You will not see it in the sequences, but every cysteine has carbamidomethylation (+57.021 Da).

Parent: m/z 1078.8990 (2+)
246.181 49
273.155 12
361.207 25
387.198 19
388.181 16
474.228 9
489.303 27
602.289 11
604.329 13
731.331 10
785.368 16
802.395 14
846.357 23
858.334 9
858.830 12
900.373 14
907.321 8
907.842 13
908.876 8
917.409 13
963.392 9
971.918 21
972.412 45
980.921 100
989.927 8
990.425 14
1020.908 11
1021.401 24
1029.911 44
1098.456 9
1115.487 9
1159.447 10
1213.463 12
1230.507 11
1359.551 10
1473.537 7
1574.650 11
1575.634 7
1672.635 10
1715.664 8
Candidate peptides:
* SGKNSQEDS(ph)EDS(ph)EDKDVK - 99%
Elemental formula: C77H127N23O45P2; Theoretical neutral mass: 2155.7832 Da; Error: +0.1 ppm; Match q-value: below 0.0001; Measured neutral mass: 2155.783 Da
Ion assignments:
  246.181 y2
  273.155 b3
  361.207 y3
  387.198 b4
  474.228 b5
  489.303 y4
  602.289 b6
  604.329 y5
  731.331 b7
  802.395 y7-98
  846.357 b8
  900.373 y7
  907.321 b16-98(2+)
  1029.911 prec-98(2+)
  1159.447 b11-98
  1213.463 y10-98

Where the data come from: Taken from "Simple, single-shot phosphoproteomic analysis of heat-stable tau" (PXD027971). Species listed for the study: Macaca mulatta and Rattus norvegicus. The sample: material: dorsolateral prefrontal cortex; time: 28.6 years of age; age group: aged; extract: heat-stable fraction, TiO2 phosphopeptide enrichment. Proteolysis: trypsin. The mass spectrometer used for acquisition was Q Exactive.